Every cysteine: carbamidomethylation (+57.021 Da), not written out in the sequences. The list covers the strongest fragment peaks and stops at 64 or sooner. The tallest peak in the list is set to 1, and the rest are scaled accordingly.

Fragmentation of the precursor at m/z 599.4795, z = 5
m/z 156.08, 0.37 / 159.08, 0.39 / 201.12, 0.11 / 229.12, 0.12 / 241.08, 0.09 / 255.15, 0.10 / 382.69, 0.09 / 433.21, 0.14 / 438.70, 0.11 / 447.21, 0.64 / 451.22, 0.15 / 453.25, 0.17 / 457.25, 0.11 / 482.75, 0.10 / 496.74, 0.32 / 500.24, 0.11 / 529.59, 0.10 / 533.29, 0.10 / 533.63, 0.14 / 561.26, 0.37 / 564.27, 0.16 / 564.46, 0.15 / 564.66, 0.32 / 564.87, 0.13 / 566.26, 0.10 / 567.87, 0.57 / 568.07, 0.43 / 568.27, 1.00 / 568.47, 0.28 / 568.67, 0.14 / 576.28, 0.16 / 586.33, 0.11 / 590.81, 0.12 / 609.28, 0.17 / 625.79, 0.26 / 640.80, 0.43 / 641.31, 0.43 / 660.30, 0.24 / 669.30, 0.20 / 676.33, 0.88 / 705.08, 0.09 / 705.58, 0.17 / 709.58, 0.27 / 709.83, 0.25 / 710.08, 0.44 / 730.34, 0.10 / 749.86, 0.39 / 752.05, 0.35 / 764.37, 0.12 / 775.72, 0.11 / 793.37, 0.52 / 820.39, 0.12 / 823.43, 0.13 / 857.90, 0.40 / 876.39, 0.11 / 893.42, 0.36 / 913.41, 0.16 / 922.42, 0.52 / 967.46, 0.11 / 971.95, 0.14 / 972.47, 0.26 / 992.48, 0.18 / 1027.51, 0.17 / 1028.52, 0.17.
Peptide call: SAPLSHNSQEVEESFAEEEFRHPTVH - very high, 99%
Chemical formula: C129H189N37O46; Calculated mass: 2992.3587 Da; Mass error: +0.8 ppm; Explained intensity: 48%; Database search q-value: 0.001; Precursor neutral mass: 2992.361 Da; Peptide ends: one end was not made by the enzyme; Stretches of unproven order: S1-A2, L4-E10, E18-H22, P23-T24
Fragment ions:
y1 156.08
b2 159.08
y2 255.15
y11(3+) 451.22
y4 453.25
y12(3+) 500.24
y24(5+) 567.87
y24(5+) 13C 568.07
y24(5+) 13C2 568.27
y24(5+) 13C3 568.47
y9(2+) 576.28
y10(2+) 640.80
y10(2+) 13C 641.31
y11(2+) 676.33
y12(2+) 749.86
y13(2+) 793.37
y14(2+) 857.90
y23(3+) 913.41
y15(2+) 922.42
y16(2+) 971.95

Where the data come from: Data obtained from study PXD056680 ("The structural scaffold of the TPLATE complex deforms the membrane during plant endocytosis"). Taxon: Arabidopsis thaliana. Proteins were digested with trypsin.